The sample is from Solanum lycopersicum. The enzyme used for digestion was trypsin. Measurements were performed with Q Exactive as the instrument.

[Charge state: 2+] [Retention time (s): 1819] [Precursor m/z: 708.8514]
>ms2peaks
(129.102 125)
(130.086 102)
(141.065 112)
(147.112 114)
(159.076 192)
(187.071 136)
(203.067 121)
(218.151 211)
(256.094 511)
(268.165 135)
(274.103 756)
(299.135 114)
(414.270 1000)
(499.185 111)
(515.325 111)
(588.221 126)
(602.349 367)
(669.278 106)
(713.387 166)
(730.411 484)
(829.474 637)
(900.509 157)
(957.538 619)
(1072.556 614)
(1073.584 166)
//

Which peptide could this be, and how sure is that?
{"ASDADGAVQSTPVAK": "very strong"}

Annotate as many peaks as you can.
- 147.112: y1
- 218.151: y2
- 414.270: y4
- 515.325: y5
- 602.349: y6
- 730.411: y7
- 829.474: y8
- 900.509: y9
- 957.538: y10
- 1072.556: y11
- 159.076: b2
- 274.103: b3
- 588.221: b7
- 129.102: y1-H2O
- 130.086: y1-NH3
- 713.387: y7-NH3
- 141.065: b2-H2O
- 256.094: b3-H2O
- 499.185: b6-H2O
- 669.278: b8-H2O
- 187.071: internal DA
- 203.067: internal SD
- 268.165: internal PVA

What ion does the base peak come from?
mz=414.270; ion=y4; description=the last 4 residues (PVAK), charge 1+